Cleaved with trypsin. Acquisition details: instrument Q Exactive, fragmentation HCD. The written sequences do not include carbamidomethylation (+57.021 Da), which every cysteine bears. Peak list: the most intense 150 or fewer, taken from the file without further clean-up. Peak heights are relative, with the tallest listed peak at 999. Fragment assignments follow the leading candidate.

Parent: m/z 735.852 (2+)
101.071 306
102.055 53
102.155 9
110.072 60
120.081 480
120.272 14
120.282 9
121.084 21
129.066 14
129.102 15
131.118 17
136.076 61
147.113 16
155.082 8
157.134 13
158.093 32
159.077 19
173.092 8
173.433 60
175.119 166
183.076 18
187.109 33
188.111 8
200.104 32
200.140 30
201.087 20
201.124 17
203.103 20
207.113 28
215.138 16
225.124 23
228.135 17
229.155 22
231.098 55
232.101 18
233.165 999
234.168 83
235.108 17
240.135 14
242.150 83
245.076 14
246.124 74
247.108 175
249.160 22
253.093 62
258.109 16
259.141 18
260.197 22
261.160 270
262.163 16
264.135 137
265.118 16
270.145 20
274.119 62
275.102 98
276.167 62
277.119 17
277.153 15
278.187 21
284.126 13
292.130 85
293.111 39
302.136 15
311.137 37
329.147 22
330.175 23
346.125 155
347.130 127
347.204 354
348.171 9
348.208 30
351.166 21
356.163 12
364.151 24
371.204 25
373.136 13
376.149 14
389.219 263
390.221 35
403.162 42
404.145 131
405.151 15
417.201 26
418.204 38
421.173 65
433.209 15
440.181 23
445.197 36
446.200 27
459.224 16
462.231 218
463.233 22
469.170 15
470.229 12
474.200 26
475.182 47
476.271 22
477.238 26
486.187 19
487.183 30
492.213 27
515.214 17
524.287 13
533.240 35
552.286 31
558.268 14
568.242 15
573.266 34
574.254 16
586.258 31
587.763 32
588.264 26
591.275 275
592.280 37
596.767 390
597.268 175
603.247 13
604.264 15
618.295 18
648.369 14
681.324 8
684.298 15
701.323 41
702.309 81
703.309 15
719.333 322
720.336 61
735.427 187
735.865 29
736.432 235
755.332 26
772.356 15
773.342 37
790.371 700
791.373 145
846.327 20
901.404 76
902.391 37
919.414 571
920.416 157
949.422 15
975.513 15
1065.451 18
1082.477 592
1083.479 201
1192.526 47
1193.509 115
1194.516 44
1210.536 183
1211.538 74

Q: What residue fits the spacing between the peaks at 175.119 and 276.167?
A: The separation is 101.048, consistent with threonine (T) at residue mass 101.048.

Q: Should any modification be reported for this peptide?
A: Negative.

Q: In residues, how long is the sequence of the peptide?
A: The peptide is 12 residues long.

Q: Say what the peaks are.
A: 175.12 = y1 | 276.17 = y2 | 347.20 = y3 | 462.23 = y4 | 591.28 = y5 | 719.33 = y6 | 790.37 = y7 | 919.41 = y8 | 1082.48 = y9 | 1210.54 = y10 | 261.16 = b2 | 389.22 = b3 | 552.29 = b4 | 681.32 = b5 | 158.09 = y1-17 | 259.14 = y2-17 | 330.18 = y3-17 | 573.27 = y5-18 | 574.25 = y5-17 | 701.32 = y6-18 | 702.31 = y6-17 | 351.17 = y6-18^2+ | 772.36 = y7-18 | 773.34 = y7-17 | 901.40 = y8-18 | 902.39 = y8-17 | 1065.45 = y9-17 | 1192.53 = y10-18 | 1193.51 = y10-17 | 596.77 = y10-18^2+ | 233.17 = a2 | 524.29 = a4 | 155.08 = int AT-18 | 173.09 = int AT | 183.08 = int EA-18 | 200.10 = int AQ | 201.09 = int EA | 242.15 = int IQ | 245.08 = int ED | 258.11 = int QE | 264.14 = int QY-28 | 265.12 = int YE-28 | 275.10 = int YE-18 | 292.13 = int QY | 293.11 = int YE | 311.14 = int EAQ-18 | 329.15 = int EAQ | 364.15 = int YEA | 373.14 = int QED | 403.16 = int QYE-18 | 421.17 = int QYE | 492.21 = int QYEA | 101.07 = imm(Q) | 102.06 = imm(E) | 120.08 = imm(F) | 136.08 = imm(Y) | 121.08 = imm(F) 13C | 234.17 = a2 13C | 262.16 = b2 13C | 348.21 = y3 13C | 390.22 = b3 13C | 463.23 = y4 13C | 592.28 = y5 13C | 597.27 = y10-18^2+ 13C | 703.31 = y6-17 13C | 720.34 = y6 13C | 791.37 = y7 13C | 920.42 = y8 13C | 1083.48 = y9 13C | 1194.52 = y10-17 13C | 1211.54 = y10 13C

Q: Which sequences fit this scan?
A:
#1 FIQYEAQEDATR (99%)

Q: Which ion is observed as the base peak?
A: The ion a2 gives the peak at m/z 233.165; it corresponds to the first 2 residues (FI), charge 1+, minus CO.

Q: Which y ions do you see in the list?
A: y1, y2, y3, y4, y5, y6, y7, y8, y9 and y10.

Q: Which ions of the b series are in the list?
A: b2, b3, b4 and b5.